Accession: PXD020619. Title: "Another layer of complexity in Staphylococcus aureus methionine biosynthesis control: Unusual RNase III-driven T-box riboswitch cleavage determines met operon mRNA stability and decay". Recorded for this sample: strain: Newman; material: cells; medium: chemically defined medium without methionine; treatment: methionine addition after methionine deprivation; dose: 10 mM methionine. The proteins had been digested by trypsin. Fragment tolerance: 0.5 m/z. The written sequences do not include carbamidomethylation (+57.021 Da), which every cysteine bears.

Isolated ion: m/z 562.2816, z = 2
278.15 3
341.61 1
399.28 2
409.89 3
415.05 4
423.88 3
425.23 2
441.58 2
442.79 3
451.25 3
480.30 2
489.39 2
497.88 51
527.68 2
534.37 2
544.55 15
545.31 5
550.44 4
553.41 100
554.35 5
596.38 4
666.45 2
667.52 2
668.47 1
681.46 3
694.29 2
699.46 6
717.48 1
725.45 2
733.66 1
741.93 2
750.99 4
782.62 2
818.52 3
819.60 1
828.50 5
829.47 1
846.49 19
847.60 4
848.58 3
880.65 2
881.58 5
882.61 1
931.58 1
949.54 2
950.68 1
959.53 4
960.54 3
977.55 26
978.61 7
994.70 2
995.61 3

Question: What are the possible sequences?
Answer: ELREGNFMK
Probability correct: 0.99
Runners-up: none

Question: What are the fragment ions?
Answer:
y2: 278.15
y3: 425.23
y5: 596.38
y7: 881.58
y8: 994.70
y8(2+): 497.88
b6: 699.46
b7: 846.49
b8: 977.55
b6-H2O: 681.46
b7-H2O: 828.50
b8-H2O: 959.53
a7: 818.52
a8: 949.54
parent-H2O(2+): 553.41
b7 M+1: 847.60
y7 M+1: 882.61
b8 M+1: 978.61

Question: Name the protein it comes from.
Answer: Large ribosomal subunit protein uL14 (rplN, A6QJ82), residues 105 to 113.

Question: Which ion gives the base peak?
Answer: The signal at m/z 553.41 corresponds to parent-H2O(2+), namely the whole peptide after loss of water.

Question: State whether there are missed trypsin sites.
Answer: The peptide has 1, after R3.

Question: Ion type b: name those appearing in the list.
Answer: b6, b7 and b8.